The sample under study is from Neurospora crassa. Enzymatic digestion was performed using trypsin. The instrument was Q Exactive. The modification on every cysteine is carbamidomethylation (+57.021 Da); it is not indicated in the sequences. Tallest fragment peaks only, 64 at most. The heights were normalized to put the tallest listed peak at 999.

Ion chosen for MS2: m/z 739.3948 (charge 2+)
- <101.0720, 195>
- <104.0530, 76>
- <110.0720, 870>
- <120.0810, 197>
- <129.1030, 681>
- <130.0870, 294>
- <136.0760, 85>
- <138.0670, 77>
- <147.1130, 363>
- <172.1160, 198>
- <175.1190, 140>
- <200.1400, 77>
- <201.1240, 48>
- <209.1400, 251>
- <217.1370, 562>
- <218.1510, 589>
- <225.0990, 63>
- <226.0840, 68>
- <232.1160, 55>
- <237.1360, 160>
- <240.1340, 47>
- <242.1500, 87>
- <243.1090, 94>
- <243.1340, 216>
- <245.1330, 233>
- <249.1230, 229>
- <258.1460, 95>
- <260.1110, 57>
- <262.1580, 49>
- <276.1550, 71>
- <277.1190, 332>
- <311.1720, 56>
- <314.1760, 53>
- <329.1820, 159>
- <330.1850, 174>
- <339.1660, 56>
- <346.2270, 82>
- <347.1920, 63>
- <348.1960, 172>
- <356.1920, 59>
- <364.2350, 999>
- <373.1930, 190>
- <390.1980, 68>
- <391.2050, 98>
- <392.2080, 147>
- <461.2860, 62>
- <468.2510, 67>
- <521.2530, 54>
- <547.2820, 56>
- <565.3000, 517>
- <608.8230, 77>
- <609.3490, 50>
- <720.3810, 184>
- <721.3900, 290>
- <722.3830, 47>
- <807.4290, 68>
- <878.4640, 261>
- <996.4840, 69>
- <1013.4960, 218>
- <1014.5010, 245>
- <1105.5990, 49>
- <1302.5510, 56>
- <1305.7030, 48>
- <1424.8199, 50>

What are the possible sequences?
MLQNLANKPSYAK - 99%

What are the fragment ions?
imm. Q 101.0720; imm. M 104.0530; y1-H2O 129.1030; y1-NH3 130.0870; imm. Y 136.0760; y1 147.1130; y2-H2O 200.1400; y2-NH3 201.1240; a2 217.1370; y2 218.1510; b2 245.1330; internal-LQN 356.1920; b3 373.1930; y4 468.2510; y5-H2O 547.2820; y5 565.3000; y11-NH3++ 608.8230; y7 807.4290; y8 878.4640; y10 1105.5990

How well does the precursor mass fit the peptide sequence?
From the calculated m/z, 739.3952, an error of -0.6 ppm follows.

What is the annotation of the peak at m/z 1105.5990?
The ion y10 accounts for m/z 1105.5990: the last 10 residues (NLANKPSYAK), charge 1+.